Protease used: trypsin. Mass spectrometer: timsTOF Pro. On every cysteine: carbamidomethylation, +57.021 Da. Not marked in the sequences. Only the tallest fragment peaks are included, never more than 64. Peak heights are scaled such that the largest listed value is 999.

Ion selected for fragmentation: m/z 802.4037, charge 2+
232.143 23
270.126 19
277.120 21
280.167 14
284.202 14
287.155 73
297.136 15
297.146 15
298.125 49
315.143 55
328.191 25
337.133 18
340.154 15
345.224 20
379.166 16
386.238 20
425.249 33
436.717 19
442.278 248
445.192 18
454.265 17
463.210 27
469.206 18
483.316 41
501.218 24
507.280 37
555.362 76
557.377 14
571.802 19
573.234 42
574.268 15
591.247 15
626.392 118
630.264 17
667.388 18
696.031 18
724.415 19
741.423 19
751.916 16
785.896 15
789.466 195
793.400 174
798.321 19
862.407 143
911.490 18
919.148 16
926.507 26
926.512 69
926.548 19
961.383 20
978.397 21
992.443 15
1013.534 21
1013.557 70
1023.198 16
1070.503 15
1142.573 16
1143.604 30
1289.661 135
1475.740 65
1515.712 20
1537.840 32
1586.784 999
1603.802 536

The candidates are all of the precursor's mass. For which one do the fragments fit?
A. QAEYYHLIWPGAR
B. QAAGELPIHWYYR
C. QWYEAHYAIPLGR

Answer: C (QWYEAHYAIPLGR). Matched fragment ions of the b and y series: 1 for A, 1 for B and 11 for C.

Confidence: 99%
Marked peaks: {"232.143": "y2", "287.155": "a2", "297.136": "b2-H2O", "298.125": "b2-NH3", "315.143": "b2", "345.224": "y3", "425.249": "y4-NH3", "442.278": "y4", "555.362": "y5", "626.392": "y6", "789.466": "y7", "793.400": "parent-H2O++", "798.321": "b6-NH3", "926.512": "y8", "961.383": "b7-NH3", "978.397": "b7", "1289.661": "y11", "1475.740": "y12", "1603.802": "parent"}